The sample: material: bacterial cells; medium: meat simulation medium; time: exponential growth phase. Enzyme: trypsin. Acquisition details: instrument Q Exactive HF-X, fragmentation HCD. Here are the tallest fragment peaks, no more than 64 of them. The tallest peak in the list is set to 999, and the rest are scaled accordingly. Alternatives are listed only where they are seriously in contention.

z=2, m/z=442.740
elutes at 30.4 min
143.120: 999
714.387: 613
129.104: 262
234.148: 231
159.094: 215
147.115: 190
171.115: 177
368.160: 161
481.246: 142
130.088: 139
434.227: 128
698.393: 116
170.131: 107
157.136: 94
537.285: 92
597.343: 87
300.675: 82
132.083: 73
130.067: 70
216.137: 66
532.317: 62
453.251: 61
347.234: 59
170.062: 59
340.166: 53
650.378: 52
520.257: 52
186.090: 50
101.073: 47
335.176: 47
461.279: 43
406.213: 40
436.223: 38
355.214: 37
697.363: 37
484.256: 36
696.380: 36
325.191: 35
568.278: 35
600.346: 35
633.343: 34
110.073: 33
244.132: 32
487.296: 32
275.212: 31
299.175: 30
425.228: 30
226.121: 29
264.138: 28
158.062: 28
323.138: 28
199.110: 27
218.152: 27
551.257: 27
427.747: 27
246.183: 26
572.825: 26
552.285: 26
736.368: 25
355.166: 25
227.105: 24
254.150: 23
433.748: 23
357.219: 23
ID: WTIEHAK - 99%
Mods: none
Molecular formula: C41H61N11O11
Theoretical neutral mass: 883.4552 Da
Intensity explained: 23%
Cleavages seen: 6 of 6
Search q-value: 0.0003
Measured neutral mass: 883.465 Da
Residues the ladder does not order: none
Identified fragments:
  147.115 y(1)
  218.152 y(2)
  355.214 y(3)
  484.256 y(4)
  597.343 y(5)
  299.175 y(5)^2
  698.393 y(6)
  129.104 y(1)-H2O
  130.088 y(1)-NH3
  434.227 parent-NH3^2
  110.073 immonium H
  159.094 immonium W